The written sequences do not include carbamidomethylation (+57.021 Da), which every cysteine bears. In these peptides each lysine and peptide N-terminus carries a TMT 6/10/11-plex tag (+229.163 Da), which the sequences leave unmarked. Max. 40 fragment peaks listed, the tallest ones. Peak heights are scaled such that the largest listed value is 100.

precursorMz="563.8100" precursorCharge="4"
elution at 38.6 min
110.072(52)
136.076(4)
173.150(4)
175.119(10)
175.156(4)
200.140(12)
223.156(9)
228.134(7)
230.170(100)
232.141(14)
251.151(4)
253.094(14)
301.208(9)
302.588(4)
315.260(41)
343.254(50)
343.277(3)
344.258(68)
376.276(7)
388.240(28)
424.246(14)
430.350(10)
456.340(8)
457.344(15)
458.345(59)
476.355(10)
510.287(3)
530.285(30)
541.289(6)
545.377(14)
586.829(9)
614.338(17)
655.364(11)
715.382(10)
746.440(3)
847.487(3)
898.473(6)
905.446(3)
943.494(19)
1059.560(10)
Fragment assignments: 110.072 [imm(H)] | 175.119 [y1] | 230.170 [cleaved tag] | 232.141 [y2] | 301.208 [b1] | 388.240 [b2] | 424.246 [y5^2+] | 530.285 [y7^2+] | 586.829 [y8^2+] | 614.338 [b4] | 655.364 [y9^2+] | 715.382 [b5] | 847.487 [y5] | 943.494 [b7] | 1059.560 [y7]
Candidates, best first:
- ASPETLDHLPDEEKGR	90%
Chemical formula: C91[13C]8H160N24[15N]2O33 | Error: +11.5 ppm | Cleavages seen: 10 of 15 | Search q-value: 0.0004 | From protein: Ubiquitin carboxyl-terminal hydrolase 2 (Usp2, O88623) | Location: 396-411 | Order not fixed by the main ion series: P3-E4, L6-D7, P10-D11, E12-K14

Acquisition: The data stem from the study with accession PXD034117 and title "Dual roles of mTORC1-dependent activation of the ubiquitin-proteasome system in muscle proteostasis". The sample derives from Mus musculus. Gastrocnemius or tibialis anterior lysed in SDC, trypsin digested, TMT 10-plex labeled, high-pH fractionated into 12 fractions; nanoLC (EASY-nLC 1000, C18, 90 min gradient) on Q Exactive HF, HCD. Sample conditions: material: skeletal muscle. Cleaved with trypsin. Acquired on Q Exactive HF.